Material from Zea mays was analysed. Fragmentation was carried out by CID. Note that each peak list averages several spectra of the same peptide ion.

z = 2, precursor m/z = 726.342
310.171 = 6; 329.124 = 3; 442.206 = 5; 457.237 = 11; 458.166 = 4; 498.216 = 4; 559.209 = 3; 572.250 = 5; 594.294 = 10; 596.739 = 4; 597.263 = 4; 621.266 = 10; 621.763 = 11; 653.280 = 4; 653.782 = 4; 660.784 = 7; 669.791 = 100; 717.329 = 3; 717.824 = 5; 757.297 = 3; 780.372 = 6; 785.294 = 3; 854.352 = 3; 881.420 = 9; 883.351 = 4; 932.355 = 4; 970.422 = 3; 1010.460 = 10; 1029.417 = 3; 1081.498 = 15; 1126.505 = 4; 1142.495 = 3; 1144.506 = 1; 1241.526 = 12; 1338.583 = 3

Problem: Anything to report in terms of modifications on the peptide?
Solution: Yes, specifically carbamidomethylation on C3.

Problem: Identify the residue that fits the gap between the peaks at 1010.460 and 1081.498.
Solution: gap=71.038; residue=alanine (A); residue mass=71.037

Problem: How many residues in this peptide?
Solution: 11 amino acid residues.

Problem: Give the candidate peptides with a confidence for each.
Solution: IPC(+57.02)AETWHFYK (99%)

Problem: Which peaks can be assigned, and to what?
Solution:
310.171	y2
329.124	int(PC(+57.02)A)
442.206	b4
457.237	y3
458.166	int(PC(+57.02)AE)
498.216	b8(2+)
559.209	int(PC(+57.02)AET)
572.250	int(TWHF)
594.294	y4
621.266	y9(2+)
621.763	y9(2+) isotope
653.280	b10(2+)
653.782	b10(2+) isotope
660.784	y10-H2O(2+)
669.791	y10(2+)
717.329	precursor-H2O(2+)
717.824	precursor-NH3(2+)
780.372	y5
881.420	y6
1010.460	y7
1081.498	y8
1142.495	b9
1241.526	y9
1338.583	y10

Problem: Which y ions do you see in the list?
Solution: y2, y3, y4, y5, y6, y7, y8, y9 and y10.